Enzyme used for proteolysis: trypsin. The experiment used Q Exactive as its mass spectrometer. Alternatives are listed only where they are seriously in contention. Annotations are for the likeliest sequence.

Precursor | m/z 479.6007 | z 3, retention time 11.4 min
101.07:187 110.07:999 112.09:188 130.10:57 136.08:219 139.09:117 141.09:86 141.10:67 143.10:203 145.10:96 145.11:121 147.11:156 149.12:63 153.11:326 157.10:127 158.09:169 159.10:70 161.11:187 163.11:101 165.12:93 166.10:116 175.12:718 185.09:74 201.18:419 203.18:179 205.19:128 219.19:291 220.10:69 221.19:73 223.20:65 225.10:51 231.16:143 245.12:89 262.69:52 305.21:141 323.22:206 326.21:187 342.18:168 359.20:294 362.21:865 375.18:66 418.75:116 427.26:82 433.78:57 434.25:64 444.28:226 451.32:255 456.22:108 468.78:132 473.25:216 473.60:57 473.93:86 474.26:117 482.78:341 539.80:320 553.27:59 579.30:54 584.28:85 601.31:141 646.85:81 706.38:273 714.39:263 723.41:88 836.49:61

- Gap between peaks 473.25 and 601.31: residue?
  The gap equals 128.06 and corresponds to glutamine (Q), which has a residue mass of 128.06.

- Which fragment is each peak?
  175.12  y1
359.20  y3
473.25  y4
601.31  y5
714.39  y6
231.16  b1^2
723.41  b3
362.21  b3^2
836.49  b4
418.75  b4^2
482.78  b5^2
539.80  b6^2
158.09  y1-NH3
245.12  y2-NH3
342.18  y3-NH3
456.22  y4-NH3
584.28  y5-NH3
706.38  b3-NH3
473.60  prec-H2O^3
473.93  prec-NH3^3
157.10  internal PS-CO
185.09  internal PS
101.07  imm Q
112.09  imm R-NH3
305.21  tag ion

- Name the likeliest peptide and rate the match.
  (itraq8)-RFDLQNPSR
Confidence in the match: secure

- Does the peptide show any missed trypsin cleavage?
  1 left uncut: after R1.

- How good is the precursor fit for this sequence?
  Theory gives m/z 479.6019; the error is then -2.5 ppm.